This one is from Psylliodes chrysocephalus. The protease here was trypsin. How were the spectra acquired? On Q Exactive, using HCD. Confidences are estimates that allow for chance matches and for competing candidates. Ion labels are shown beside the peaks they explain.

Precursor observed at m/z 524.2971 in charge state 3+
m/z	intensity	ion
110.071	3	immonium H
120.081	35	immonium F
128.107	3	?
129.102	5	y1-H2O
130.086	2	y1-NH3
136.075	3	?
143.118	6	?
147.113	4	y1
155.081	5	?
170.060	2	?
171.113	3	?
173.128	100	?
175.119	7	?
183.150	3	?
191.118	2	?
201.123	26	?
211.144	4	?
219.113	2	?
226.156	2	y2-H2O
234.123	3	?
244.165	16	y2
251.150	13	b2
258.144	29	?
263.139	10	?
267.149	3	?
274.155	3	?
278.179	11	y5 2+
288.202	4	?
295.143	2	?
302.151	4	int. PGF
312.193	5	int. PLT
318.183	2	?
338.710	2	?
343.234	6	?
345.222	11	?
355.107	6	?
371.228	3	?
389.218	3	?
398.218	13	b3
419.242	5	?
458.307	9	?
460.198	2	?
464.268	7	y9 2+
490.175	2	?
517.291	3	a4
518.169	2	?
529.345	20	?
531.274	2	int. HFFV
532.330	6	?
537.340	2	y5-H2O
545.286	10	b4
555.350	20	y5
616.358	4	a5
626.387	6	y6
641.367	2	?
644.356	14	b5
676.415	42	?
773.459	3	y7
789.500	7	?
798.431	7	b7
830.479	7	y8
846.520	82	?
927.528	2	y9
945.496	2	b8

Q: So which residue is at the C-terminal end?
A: Residue: lysine (K).

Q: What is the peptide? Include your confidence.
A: LHFFVPGFAPLTPK
P(correct): 99%

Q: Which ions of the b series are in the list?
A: b2, b3, b4, b5, b7 and b8.